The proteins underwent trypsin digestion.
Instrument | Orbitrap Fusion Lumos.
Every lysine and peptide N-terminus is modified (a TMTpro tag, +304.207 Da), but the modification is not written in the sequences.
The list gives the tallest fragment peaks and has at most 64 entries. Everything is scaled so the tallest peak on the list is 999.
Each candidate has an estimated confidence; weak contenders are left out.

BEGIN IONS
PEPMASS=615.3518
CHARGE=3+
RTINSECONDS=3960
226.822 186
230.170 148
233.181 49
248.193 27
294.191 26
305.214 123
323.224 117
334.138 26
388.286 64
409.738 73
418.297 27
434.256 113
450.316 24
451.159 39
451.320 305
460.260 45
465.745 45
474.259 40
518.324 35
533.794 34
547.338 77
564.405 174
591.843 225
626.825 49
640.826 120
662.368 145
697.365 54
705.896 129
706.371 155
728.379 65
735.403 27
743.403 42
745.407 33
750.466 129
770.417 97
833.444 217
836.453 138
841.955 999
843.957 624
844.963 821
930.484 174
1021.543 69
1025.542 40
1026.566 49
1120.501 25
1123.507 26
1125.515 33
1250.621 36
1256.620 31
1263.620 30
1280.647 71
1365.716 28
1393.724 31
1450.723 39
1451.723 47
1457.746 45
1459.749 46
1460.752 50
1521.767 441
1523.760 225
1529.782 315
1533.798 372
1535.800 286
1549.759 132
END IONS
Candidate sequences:
  ELDREFGELK | 99%
Elemental formula: C70[13C]14H136N16[15N]4O25
Calculated monoisotopic mass: 1843.0337 Da
Precursor mass error: -0.0 ppm
Cleavages seen: 8 of 9
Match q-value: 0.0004
Measured neutral mass: 1843.034 Da
Residues the ladder does not order: G7-E8
Peaks accounted for:
y1 451.320
y2 564.405
y4 750.466
y6 1026.566
y7 2+ 591.843
y9 2+ 705.896
b1 434.256
b2 547.338
b3 662.368
b4 2+ 409.738
b5 2+ 474.259
b8 1280.647
b8 2+ 640.826
b9 1393.724
b9 2+ 697.365
b5-NH3 930.484
b5-NH3 2+ 465.745
b8-NH3 1263.620
internal-EFG 334.138
intact tag 305.214